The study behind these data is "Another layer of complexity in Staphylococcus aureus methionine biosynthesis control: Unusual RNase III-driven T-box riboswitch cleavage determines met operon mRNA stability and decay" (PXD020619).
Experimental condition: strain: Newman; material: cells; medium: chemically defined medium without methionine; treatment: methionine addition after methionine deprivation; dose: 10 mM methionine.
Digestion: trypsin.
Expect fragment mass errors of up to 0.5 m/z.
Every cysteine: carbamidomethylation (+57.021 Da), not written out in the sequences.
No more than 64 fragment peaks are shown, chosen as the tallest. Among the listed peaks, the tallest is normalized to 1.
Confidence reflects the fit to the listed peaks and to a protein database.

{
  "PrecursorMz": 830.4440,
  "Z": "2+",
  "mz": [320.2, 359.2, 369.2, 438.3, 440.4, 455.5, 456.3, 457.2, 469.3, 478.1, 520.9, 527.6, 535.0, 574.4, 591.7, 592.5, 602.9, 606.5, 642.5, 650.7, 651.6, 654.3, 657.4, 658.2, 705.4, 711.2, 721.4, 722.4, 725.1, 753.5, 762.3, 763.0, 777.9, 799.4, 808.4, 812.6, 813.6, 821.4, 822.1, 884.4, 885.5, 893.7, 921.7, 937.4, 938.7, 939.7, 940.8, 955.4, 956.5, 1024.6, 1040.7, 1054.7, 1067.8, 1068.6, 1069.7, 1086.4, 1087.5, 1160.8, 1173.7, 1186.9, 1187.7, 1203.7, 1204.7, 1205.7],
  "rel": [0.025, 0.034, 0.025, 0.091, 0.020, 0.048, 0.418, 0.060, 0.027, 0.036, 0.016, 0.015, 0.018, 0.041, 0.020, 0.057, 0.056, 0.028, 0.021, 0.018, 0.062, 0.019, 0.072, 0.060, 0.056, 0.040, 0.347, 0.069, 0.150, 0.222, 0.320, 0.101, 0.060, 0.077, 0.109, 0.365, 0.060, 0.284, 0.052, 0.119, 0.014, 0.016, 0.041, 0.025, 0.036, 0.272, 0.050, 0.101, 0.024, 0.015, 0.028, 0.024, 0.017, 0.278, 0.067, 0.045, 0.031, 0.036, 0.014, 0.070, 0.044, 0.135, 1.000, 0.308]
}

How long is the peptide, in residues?
14 residues long.

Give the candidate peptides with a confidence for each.
TSNR[Label:13C(6)15N(4)]HDYALK[Label:13C(6)15N(2)]PFGK[Label:13C(6)15N(2)] (prob. 99%)

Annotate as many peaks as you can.
1204.7 → b(10)
456.3 → y(4)
721.4 → b(6)
1205.7 → b(10) 13C
821.4 → prec-H2O++
1068.6 → b(9)
939.7 → y(8)
753.5 → b(13)++
725.1 → b(12)++
884.4 → b(7)
955.4 → b(8)
438.3 → y(4)-H2O
722.4 → b(6) 13C
1069.7 → b(9) 13C
457.2 → y(4) 13C
592.5 → y(5)
705.4 → y(6)
940.8 → y(8) 13C
574.4 → y(5)-H2O
359.2 → y(3)
1040.7 → a(9)
469.3 → b(4)
937.4 → b(8)-H2O
1054.7 → y(9)
956.5 → b(8) 13C
885.5 → b(7) 13C
1173.7 → y(10)-H2O

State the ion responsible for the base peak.
Peak at m/z 1204.7, assigned b(10): the first 10 residues (TSNRHDYALK), charge 1+.

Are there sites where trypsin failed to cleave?
Missed sites: 0.